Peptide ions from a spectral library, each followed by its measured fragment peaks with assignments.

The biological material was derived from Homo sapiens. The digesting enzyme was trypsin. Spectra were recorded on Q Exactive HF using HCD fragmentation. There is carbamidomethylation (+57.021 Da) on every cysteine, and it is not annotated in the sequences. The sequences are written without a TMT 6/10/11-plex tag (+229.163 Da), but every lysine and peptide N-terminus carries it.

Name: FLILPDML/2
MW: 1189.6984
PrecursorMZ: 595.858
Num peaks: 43
120.081 13 Imm-F
122.578 10
132.102 39 y1
141.102 20
159.092 21
167.082 13
171.076 28
173.150 10
176.160 12
185.092 143 internal PD-CO
188.160 12
195.077 15
199.181 10
213.087 509 internal PD
215.139 20
219.080 50 internal DM-CO
230.170 222 intact tag
247.075 29 internal DM
250.119 47
263.142 66 y2
298.122 21
326.117 12
326.171 23 internal LPD
344.127 49 internal PDM
349.244 131 a1
376.235 22
376.255 20
377.239 535 b1
388.154 11
457.211 13 y4-H2O
462.328 139 a2
475.222 20 y4
489.320 27
489.339 25
490.323 999 b2
575.412 142 a3
602.403 16
602.426 40
603.407 790 b3
672.500 11
688.496 40 a4
716.491 284 b4
928.571 101 b6
Certainty: secure, 99%

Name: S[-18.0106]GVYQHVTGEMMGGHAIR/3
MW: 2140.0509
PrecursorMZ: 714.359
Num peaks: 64
110.072 999 Imm-H
120.081 14
136.076 190 Imm-Y
173.150 17
175.119 87 y1
181.097 15
186.153 14
188.160 38
195.088 18 internal GH
209.103 34 internal HA
209.140 53 internal HV-CO
221.103 51
230.170 372 intact tag
230.176 21
237.135 38 internal HV
248.181 46
249.098 19
252.109 29 internal GGH
266.125 22 internal QH
288.203 16 y2
292.129 22 internal YQ
299.192 43 b1
315.259 32
323.146 32 internal GGHA
343.254 42
355.154 16
356.213 76 b2
359.240 20 y3
376.276 17
419.724 37
420.240 29
427.287 92 a3
428.237 21
433.721 15 b6-NH3^2+
442.235 66 b6^2+
454.187 17
455.281 379 b3
474.294 24
479.272 15 y4-NH3
491.769 15 b7^2+
496.299 14 y4
531.317 18
590.350 45 a4
610.342 53 y6
618.345 322 b4
635.372 108
697.390 36
718.409 110 a5
741.382 41 y7
745.401 15
746.403 524 b5
771.292 25
773.307 27
801.300 23
844.345 23
872.339 35
872.422 59 y8
883.462 23 b6
1001.464 15 y9
1058.487 82 y10
1115.506 23
1141.524 18 y11-H2O
1159.535 193 y11
1258.603 49 y12
Certainty: probable, 90%